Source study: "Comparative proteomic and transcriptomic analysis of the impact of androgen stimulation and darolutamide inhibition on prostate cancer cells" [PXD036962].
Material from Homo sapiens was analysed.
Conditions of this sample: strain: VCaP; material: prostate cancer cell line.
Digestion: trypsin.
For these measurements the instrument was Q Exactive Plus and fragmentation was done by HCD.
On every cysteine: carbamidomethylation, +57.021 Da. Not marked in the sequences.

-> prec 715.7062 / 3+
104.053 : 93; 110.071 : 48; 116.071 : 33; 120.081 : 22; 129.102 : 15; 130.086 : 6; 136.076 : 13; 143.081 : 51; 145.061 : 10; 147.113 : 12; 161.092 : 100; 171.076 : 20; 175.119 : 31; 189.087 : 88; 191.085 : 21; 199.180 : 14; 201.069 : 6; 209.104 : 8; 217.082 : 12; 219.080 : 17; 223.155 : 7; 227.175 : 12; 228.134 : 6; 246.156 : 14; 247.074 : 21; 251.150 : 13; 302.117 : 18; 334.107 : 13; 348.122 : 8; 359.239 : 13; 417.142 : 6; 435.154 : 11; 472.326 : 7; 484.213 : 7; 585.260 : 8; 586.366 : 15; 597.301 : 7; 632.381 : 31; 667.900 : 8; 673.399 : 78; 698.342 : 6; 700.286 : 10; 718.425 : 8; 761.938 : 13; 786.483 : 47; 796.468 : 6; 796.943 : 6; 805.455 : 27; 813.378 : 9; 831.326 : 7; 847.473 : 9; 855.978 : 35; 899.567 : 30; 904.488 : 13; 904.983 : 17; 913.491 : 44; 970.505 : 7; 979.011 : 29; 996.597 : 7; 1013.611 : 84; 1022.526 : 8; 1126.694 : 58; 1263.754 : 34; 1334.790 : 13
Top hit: TSMDTSSTAHLNLISNLLAR (0.99)
Modifications: none
Elemental formula: C89H153N27O32S
Theoretical neutral mass: 2144.0896 Da
Explained intensity: 84%
Protein's organism: Homo sapiens
Precursor neutral mass: 2144.097 Da
Residues the ladder does not order: none
Annotation:
imm(M)	104.053
imm(H)	110.071
a2+	161.092
b2-H2O+	171.076
y1+	175.119
b2+	189.087
int SM-CO	191.085
int LI-CO	199.180
int SM-H2O	201.069
int AH	209.104
int DT	217.082
int SM	219.080
int HL-CO	223.155
int LI	227.175
int LN	228.134
y2+	246.156
int MD	247.074
int HL	251.150
b3-H2O+	302.117
int SMD	334.107
int MDT	348.122
y3+	359.239
b4-H2O+	417.142
b4+	435.154
y4+	472.326
y5+	586.366
y11++	632.381
y12++	667.900
y6+	673.399
y13++	718.425
y14++	761.938
y7+	786.483
y15-NH3++	796.943
y15++	805.455
y16-NH3++	847.473
y16++	855.978
y8+	899.567
y17-H2O++	904.488
y17-NH3++	904.983
y17++	913.491
y18-NH3++	970.505
y18++	979.011
y9+	1013.611
y19++	1022.526
y10+	1126.694
y11+	1263.754
y12+	1334.790